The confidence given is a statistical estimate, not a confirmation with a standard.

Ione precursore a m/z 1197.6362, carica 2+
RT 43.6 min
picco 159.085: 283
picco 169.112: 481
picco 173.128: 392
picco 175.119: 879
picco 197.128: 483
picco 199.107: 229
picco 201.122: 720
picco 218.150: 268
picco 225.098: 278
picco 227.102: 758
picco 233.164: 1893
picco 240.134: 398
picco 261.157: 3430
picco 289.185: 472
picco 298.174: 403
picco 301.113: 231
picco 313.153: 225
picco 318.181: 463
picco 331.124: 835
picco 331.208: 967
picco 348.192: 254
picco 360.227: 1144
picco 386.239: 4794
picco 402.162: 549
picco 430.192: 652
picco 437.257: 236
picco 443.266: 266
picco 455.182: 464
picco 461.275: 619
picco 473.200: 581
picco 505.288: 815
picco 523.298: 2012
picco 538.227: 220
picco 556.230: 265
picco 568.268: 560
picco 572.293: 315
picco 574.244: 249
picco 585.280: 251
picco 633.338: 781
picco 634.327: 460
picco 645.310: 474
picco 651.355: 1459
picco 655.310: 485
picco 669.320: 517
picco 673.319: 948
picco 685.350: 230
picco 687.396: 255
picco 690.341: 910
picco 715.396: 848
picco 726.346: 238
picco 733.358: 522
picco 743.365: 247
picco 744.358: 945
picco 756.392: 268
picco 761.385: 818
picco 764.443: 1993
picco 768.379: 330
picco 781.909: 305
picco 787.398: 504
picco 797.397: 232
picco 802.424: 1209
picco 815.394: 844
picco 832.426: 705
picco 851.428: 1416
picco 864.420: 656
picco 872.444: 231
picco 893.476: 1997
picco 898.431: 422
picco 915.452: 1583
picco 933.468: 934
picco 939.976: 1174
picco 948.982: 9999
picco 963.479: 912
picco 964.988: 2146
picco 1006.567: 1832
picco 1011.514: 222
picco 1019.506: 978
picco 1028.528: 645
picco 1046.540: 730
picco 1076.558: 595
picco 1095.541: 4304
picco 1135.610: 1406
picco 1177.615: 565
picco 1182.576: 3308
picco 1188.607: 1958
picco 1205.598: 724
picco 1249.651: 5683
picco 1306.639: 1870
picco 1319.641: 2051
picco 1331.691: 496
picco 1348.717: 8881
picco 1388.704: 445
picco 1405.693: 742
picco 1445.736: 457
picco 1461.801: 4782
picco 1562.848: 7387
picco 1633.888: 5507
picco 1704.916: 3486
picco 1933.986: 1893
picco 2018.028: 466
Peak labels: 1348.72 y12 | 1562.85 y14 | 1249.65 y11 | 1633.89 y15 | 386.24 y4 | 1461.80 y13 | 1704.92 y16 | 261.16 b2 | 523.30 y5 | 893.48 y8 | 764.44 y7 | 233.16 a2 | 1933.99 y18 | 1006.57 y9 | 915.45 b9-H2O | 651.36 y6 | 1135.61 y10 | 360.23 b3 | 673.32 b6-NH3 | 744.36 b7-NH3 | 933.47 b9 | 690.34 b6 | 815.39 b8-NH3 | 331.12 int. TND | 761.39 b7 | 1046.54 b10 | 201.12 y2-NH3 | 832.43 b8 | 430.19 int. VTND | 1028.53 b10-H2O | 461.28 b4 | 402.16 int. TNDA | 1331.69 y12-NH3 | 289.19 y3 | 2018.03 y19-NH3 | 634.33 y6-NH3 | 1388.70 b13 | 240.13 int. PAA | 218.15 y2 | 443.27 b4-H2O | 348.19 int. FVT | 743.37 b7-H2O | 301.11 int. NDA
Peptide call: LFVTNDAATIVNELEIQHPAAK (prob. 99%)
PTMs: none
Share of listed intensity explained: 60%
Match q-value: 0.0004
From protein: T-complex protein 1 subunit theta (CCT8, Q94K05)
Location: 63-84
Species: Arabidopsis thaliana
Precursor neutral mass: 2393.258 Da
Order not shown by the fragments: L1-F2, N5-D6, A21-K22

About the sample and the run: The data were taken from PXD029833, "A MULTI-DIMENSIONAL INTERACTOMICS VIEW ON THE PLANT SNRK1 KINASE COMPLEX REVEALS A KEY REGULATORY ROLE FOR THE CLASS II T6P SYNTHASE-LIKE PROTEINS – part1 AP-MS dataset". The sample was sourced from Arabidopsis thaliana. Proteins were cut into peptides with trypsin.